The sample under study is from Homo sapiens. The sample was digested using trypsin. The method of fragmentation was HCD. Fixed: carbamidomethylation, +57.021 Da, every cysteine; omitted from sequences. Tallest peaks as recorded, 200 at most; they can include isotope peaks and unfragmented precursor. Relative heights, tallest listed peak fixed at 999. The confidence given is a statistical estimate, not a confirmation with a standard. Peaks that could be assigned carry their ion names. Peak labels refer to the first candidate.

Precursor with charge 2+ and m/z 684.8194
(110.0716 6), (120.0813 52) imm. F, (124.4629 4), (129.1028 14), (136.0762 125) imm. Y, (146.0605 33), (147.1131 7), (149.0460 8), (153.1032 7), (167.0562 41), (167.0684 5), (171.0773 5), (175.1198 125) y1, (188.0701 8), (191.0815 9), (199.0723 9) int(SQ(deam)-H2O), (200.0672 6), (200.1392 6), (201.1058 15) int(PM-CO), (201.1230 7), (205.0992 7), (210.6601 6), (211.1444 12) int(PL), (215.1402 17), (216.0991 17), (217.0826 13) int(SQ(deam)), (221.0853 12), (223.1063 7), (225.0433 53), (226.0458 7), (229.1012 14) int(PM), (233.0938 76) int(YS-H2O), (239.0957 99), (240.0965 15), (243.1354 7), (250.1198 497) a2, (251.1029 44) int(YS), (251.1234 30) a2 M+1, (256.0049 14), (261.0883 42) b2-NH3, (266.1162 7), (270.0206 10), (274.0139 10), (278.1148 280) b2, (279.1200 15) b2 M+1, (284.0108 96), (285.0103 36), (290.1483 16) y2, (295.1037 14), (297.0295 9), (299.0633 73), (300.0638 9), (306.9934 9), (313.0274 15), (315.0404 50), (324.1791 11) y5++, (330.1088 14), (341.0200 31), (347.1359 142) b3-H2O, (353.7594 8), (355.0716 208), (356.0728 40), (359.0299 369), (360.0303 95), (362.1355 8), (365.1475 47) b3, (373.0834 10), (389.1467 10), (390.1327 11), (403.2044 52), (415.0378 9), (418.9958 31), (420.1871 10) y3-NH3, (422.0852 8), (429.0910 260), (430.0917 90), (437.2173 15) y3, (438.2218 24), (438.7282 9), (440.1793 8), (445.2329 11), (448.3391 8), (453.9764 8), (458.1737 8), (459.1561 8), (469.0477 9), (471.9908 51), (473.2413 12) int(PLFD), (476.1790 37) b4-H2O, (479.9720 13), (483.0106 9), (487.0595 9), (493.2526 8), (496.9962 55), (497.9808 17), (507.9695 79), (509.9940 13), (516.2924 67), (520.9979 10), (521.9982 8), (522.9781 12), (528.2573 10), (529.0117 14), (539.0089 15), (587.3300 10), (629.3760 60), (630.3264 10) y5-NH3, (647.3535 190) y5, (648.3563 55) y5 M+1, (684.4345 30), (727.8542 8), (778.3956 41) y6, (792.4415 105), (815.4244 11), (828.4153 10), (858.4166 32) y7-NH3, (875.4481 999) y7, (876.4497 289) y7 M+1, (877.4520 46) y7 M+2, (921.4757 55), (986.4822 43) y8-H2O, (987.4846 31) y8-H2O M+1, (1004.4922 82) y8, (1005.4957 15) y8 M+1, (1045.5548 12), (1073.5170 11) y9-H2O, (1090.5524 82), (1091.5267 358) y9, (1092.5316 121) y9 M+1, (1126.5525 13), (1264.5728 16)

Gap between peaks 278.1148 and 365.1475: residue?
Gap 87.0327: serine (S), residue mass 87.0320.

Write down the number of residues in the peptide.
11 residues.

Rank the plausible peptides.
NYSQ(deam)PMPLFDR
Match confidence: confident